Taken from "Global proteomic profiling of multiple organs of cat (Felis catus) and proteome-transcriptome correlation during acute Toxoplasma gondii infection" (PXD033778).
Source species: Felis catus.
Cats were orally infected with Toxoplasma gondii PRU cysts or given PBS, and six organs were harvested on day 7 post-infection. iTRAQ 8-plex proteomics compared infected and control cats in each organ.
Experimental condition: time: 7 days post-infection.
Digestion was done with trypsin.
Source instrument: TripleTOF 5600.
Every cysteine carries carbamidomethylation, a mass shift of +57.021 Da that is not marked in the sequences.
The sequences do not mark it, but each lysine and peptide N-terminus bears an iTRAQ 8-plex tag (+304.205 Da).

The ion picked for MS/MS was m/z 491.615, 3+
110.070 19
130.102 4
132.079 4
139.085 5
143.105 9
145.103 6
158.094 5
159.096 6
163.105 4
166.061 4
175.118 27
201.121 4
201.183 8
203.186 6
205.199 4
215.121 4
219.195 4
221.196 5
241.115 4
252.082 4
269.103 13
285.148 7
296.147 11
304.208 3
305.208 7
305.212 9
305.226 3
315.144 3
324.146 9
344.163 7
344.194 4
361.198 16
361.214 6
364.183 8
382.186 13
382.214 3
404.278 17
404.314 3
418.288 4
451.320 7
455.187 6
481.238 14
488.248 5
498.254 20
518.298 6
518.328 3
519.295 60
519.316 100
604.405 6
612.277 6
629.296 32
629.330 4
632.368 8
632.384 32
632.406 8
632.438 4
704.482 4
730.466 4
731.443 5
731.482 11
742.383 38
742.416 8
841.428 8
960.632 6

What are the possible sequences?
VDLVLMHWR
Certainty: very high

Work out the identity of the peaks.
immonium H	110.070
y1-NH3	158.094
y1	175.118
y3-NH3++	241.115
int MH	269.103
int HW-CO	296.147
whole tag	305.212
int HW	324.146
y2	361.198
int LMH	382.186
b1	404.278
int MHW	455.187
y3-NH3	481.238
y3	498.254
b2	519.316
a3	604.405
y4-NH3	612.277
y4	629.296
b3	632.384
y5	742.383